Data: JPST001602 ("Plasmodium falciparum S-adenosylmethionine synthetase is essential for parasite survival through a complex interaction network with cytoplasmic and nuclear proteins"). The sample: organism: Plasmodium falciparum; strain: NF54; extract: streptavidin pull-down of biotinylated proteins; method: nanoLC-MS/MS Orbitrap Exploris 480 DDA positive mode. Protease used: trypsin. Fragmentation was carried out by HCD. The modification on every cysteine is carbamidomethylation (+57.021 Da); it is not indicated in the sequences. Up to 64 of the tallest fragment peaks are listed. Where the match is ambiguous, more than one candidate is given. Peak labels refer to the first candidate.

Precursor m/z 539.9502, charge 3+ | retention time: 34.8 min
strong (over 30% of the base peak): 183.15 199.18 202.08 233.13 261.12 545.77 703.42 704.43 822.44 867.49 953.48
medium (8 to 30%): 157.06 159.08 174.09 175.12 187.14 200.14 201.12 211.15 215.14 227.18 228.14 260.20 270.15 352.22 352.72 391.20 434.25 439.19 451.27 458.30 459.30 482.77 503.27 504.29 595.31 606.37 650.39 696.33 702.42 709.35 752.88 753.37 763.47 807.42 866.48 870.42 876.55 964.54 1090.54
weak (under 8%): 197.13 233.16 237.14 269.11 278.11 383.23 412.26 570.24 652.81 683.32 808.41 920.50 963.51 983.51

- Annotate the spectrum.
  175.12 = y(1) +R, 451.27 = y(3) +LY, 709.35 = y(5) +EE, 822.44 = y(6) +L, 953.48 = y(7) +M, 1090.54 = y(8) +H, 545.77 = y(8)²⁺, 595.31 = y(9)²⁺ +V, 652.81 = y(10)²⁺ +D, 696.33 = y(11)²⁺ +S, 752.88 = y(12)²⁺ +L, 227.18 = b(2) +IL, 199.18 = a(2), 439.19 = int(SDVH)

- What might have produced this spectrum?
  {"ILSDVHMLEELYR": "confident"}

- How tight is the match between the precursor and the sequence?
  From the calculated m/z, 539.9484, an error of +3.4 ppm follows.

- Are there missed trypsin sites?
  No, none.

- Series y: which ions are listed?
  y1, y3, y5, y6, y7, y8, y9, y10, y11 and y12.

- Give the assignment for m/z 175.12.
  m/z 175.12 is y(1): the last residue (R), charge 1+.